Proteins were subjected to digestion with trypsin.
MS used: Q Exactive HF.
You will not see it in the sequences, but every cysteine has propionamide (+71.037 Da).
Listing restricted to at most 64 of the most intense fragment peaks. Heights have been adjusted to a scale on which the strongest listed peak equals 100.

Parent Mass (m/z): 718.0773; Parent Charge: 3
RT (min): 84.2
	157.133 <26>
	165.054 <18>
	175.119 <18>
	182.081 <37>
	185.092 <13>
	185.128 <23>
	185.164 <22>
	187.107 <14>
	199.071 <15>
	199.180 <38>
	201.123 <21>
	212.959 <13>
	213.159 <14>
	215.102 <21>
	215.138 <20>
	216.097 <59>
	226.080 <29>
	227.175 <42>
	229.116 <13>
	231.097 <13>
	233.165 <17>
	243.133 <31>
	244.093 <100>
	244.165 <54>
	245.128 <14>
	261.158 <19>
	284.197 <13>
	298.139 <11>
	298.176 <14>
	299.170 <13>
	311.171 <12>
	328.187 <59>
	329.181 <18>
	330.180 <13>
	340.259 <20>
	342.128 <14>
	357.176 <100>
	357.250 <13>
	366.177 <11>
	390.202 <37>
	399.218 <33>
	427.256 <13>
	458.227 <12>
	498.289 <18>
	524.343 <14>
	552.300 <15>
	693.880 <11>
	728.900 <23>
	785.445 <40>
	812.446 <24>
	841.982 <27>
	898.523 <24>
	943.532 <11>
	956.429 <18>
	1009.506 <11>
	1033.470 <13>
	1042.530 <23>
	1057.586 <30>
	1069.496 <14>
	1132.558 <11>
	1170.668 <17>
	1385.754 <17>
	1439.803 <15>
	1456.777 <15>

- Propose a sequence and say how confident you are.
  NEIIILANTINTELKDLPK (confidence 99%)

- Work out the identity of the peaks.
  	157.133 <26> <unassigned>
	165.054 <18> <unassigned>
	175.119 <18> <unassigned>
	182.081 <37> <unassigned>
	185.092 <13> <unassigned>
	185.128 <23> <unassigned>
	185.164 <22> <unassigned>
	187.107 <14> <unassigned>
	199.071 <15> <unassigned>
	199.180 <38> <unassigned>
	201.123 <21> <unassigned>
	212.959 <13> <unassigned>
	213.159 <14> <unassigned>
	215.102 <21> <unassigned>
	215.138 <20> <unassigned>
	216.097 <59> <a2>
	226.080 <29> <b2-H2O>
	227.175 <42> <unassigned>
	229.116 <13> <unassigned>
	231.097 <13> <unassigned>
	233.165 <17> <unassigned>
	243.133 <31> <unassigned>
	244.093 <100> <b2>
	244.165 <54> <y2>
	245.128 <14> <unassigned>
	261.158 <19> <unassigned>
	284.197 <13> <unassigned>
	298.139 <11> <unassigned>
	298.176 <14> <unassigned>
	299.170 <13> <internal LAN>
	311.171 <12> <unassigned>
	328.187 <59> <unassigned>
	329.181 <18> <a3>
	330.180 <13> <unassigned>
	340.259 <20> <internal III>
	342.128 <14> <unassigned>
	357.176 <100> <b3>
	357.250 <13> <y3>
	366.177 <11> <unassigned>
	390.202 <37> <unassigned>
	399.218 <33> <unassigned>
	427.256 <13> <unassigned>
	458.227 <12> <unassigned>
	498.289 <18> <unassigned>
	524.343 <14> <unassigned>
	552.300 <15> <unassigned>
	693.880 <11> <unassigned>
	728.900 <23> <y13++>
	785.445 <40> <y14++>
	812.446 <24> <unassigned>
	841.982 <27> <y15++>
	898.523 <24> <y16++>
	943.532 <11> <y8>
	956.429 <18> <unassigned>
	1009.506 <11> <unassigned>
	1033.470 <13> <unassigned>
	1042.530 <23> <unassigned>
	1057.586 <30> <y9>
	1069.496 <14> <unassigned>
	1132.558 <11> <unassigned>
	1170.668 <17> <y10>
	1385.754 <17> <y12>
	1439.803 <15> <unassigned>
	1456.777 <15> <y13>

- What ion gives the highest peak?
  The peak at m/z 357.176 is the ion b3, which here means the first 3 residues (NEI), charge 1+.

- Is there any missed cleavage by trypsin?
  1 missed, following K15.

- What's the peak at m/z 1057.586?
  mz=1057.586; ion=y9; description=the last 9 residues (NTELKDLPK), charge 1+